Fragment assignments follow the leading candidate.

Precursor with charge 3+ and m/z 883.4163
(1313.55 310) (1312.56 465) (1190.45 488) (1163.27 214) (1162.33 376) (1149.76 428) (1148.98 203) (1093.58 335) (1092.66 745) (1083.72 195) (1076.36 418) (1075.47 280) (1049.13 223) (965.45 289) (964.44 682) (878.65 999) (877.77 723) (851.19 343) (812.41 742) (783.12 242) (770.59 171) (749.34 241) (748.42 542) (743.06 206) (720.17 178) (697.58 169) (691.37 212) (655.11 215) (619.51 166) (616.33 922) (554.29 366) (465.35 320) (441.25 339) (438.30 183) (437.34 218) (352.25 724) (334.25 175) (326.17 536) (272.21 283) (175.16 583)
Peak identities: y1 = 175.16, y2 = 326.17, b3-H2O = 334.25, b3 = 352.25, a4 = 437.34, y3 = 441.25, b4 = 465.35, y4 = 554.29, b12 2+ = 619.51, y5 = 691.37, b14 2+ or y12-H2O 2+ = 697.58, y6 = 748.42, y6 isotope = 749.34, y14-H2O 2+ = 783.12, y22 3+ = 812.41, precursor-H2O 3+ = 877.77, y8 = 964.44, y8 isotope = 965.45, y19 2+ = 1049.13, y9-NH3 = 1075.47, y20-H2O 2+ = 1083.72, y20 2+ = 1092.66, y21 2+ = 1148.98, b22 2+ = 1162.33, y11 = 1312.56, y11 isotope = 1313.55
Call: LTHLSSGKEIGNVGYQSEGHLDC[+47.9847]R, 0.90
PTMs: trioxidation on C23; Formula: C109H174N34O41S; Theoretical neutral mass: 2647.2296 Da; Mass error: -1.0 ppm; Intensity explained: 65%; Bond coverage: 13 of 23; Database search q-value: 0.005; Protein match: Protein Shroom2 (Shroom2, A2ALU4); Location: 378-401; Protein's organism: Mus musculus

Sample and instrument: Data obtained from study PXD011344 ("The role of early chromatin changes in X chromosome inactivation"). Species: Mus musculus. The digesting enzyme was trypsin. Instrument used: Orbitrap Fusion. Fragmentation used: HCD. Fragment m/z values are accurate only to about 0.5.